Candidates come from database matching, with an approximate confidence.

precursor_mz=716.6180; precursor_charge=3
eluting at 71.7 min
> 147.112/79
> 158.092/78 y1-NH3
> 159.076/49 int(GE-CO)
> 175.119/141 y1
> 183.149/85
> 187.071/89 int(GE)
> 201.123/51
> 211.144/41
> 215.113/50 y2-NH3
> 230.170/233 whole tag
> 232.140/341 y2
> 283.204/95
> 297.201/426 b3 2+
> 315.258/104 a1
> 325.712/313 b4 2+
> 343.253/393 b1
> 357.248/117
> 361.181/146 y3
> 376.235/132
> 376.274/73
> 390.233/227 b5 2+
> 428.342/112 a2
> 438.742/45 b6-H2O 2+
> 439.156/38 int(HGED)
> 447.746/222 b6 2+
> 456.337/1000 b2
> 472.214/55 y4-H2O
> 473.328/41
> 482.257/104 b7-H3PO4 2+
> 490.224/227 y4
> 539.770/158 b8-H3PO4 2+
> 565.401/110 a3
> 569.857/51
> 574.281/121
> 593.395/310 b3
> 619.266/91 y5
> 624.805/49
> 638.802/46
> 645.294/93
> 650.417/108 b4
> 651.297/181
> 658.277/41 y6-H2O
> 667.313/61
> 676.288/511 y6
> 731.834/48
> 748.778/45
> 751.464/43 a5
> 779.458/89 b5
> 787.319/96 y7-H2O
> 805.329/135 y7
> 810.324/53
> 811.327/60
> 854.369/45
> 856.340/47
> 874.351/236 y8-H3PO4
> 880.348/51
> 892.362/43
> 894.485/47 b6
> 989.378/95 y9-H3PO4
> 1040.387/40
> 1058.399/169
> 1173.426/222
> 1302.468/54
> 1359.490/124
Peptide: (tmt)-LIHGEDS(ph)DS(ph)EGEEEGR 0.99
Molecular formula: C77[13C]4H129N22[15N]O41P2 | Theoretical neutral mass: 2146.8296 Da | Mass error: +1.2 ppm | Matched intensity: 74% | Backbone bonds with an ion: 13 of 15 | From protein: (E3-independent) E2 ubiquitin-conjugating enzyme (UBE2O, Q9C0C9) | Precursor neutral mass: 2146.832 Da

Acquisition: This sample is of Homo sapiens origin. Recorded for this sample: material: cells; medium: IMDM with GlutaMAX and 10% fetal bovine serum; extract: pSer/pThr phosphopeptides (Ti4+-IMAC). The protease here was trypsin. Fragmentation: HCD; instrument: Q Exactive Plus.